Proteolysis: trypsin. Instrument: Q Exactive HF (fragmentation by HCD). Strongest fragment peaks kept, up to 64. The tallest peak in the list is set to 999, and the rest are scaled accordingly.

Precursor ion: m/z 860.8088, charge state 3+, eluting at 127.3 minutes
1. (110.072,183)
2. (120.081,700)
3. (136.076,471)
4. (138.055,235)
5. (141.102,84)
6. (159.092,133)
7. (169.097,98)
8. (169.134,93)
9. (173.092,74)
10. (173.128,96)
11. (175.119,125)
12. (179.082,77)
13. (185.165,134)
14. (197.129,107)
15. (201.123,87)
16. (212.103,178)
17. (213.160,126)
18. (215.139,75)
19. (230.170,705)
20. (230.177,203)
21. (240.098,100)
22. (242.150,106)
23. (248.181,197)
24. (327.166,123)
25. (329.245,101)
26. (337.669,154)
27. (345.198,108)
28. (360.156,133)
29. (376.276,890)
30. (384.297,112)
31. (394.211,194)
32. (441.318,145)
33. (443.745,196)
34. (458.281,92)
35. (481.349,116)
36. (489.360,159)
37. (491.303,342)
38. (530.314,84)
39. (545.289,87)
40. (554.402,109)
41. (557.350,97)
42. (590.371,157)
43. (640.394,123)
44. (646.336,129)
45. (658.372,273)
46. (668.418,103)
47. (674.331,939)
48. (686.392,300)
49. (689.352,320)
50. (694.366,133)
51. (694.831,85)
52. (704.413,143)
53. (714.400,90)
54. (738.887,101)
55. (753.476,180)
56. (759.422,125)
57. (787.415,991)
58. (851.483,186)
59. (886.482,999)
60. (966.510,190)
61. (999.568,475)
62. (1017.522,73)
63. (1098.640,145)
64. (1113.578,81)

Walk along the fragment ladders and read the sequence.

The precursor has m/z 860.8088 and charge 3+, which gives a neutral mass of 2579.405 Da.

The y series is read from the C-terminus and starts from water plus a proton (19.018):
y1 376.276: +357.258 = K(+229.16)
y2 491.303: +115.027 = D
y3 590.371: +99.068 = V
y4 704.413: +114.042 = N
y5 851.483: +147.070 = F
y6 966.510: +115.027 = D
y7 1113.578: +147.068 = F
MH+ - last y ion: 1466.83 = an unassigned stretch

We read the b series from the N-terminus, starting from a proton (1.007):
b ion 545.289: +544.282 = a gap (could be E + W, after taking off the terminal +229.16, in either order)
b ion 674.331: +129.042 = E
b ion 787.415: +113.084 = L/I
b ion 886.482: +99.067 = V
b ion 999.568: +113.086 = L/I
b ion 1098.640: +99.072 = V

Given the precursor mass, the b ion at 1098.640 and the y ion at 1113.578 break bonds that are 369.20 apart: an unassigned stretch

The steps fix [544.282 Da]ELVLV[369.20 Da]FDFNVDK[+229.1629], where a mass stands for residues that they leave open. I and L are not distinguished.

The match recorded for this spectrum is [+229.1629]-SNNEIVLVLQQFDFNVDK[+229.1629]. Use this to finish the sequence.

- [+229.1629]-SNN: calculated 544.281, observed 544.282
- LQQ: calculated 369.201, observed 369.20
Peptide mass: 2579.400 Da (calculated).

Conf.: 99%
Matched peaks: {"y1": 376.276, "y2": 491.303, "y3": 590.371, "y4": 704.413, "y5": 851.483, "y6": 966.510, "y7": 1113.578, "b3": 545.289, "b4": 674.331, "b5": 787.415, "b6": 886.482, "b7": 999.568, "b8": 1098.640, "a4": 646.336, "a5": 759.422, "IV-CO internal": 185.165, "IV internal": 213.160, "LQ internal": 242.150, "Imm-F": 120.081, "whole tag": 230.170}